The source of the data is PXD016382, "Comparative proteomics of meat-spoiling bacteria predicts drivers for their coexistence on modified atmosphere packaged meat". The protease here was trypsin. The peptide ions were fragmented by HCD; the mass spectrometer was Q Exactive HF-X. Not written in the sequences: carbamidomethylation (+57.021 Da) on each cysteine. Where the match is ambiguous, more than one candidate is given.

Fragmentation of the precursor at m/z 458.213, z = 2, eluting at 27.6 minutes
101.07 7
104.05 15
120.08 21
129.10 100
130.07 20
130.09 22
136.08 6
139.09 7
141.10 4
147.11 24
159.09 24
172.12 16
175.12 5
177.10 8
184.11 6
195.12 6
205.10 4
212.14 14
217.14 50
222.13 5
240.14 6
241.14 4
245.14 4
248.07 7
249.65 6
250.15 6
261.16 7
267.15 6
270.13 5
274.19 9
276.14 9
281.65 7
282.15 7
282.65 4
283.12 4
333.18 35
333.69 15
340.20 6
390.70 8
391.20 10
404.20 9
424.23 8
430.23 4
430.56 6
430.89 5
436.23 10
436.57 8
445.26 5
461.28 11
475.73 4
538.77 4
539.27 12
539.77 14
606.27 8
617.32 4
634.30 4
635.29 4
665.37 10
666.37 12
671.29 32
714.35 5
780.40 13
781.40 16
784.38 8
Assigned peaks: y1 = 147.11 | y2 = 261.16 | y3 = 424.23 | y5 = 671.29 | y6 = 784.38 | b2 = 245.14 | y1-H2O = 129.10 | y1-NH3 = 130.09 | a2 = 217.14 | imm(M) = 104.05 | imm(Y) = 136.08
Candidate: MISCYNK 0.99
Mods: only the fixed ones
Molecular formula: C38H62N10O12S2
Theoretical neutral mass: 914.3990 Da
Intensity explained: 37%
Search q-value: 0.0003
Order not fixed by the main ion series: S3-C4
Another precursor seems to contribute: M(+15.99)KQWNGFKGEK, charge 3, m/z 456.90; its peaks: b2 = 276.14 | y3 = 333.18 | b3 = 404.20 | y4 = 461.28 | y6 = 665.37